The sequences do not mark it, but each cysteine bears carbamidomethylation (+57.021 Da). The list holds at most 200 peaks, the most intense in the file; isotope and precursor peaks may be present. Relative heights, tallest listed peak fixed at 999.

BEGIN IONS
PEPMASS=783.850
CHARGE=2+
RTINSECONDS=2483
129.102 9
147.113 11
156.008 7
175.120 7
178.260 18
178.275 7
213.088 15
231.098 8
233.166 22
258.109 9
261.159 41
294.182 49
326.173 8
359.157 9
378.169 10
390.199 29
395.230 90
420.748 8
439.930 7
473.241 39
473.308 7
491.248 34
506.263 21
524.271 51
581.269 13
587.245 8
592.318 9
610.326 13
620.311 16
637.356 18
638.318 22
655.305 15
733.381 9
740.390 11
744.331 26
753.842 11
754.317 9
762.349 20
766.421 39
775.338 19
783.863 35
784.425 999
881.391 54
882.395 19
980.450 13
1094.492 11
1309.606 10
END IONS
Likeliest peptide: (+43.01)-DVTNNVHYENYR (75%); or another sequence or form (25%)
Observed mass: 1565.685 Da
Annotation: 881.39 = y6, 744.33 = y5, 775.34 = prec-NH3(2+), 882.40 = y6 iso1, 655.31 = y10(2+), 980.45 = y7, 581.27 = y4, 1094.49 = y8, 1309.61 = y10, 359.16 = b3, 258.11 = b2, 587.25 = b5, 175.12 = y1

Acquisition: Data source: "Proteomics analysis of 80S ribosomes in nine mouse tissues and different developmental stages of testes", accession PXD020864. Sample: Mus musculus. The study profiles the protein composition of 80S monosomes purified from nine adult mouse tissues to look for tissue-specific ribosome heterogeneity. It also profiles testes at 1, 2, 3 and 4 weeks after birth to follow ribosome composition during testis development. Sample conditions: material: brain; time: adult; extract: 80S ribosome (monosome) proteins. Proteins were subjected to digestion with trypsin. The spectra come from Orbitrap Fusion Lumos, and fragmentation was by HCD.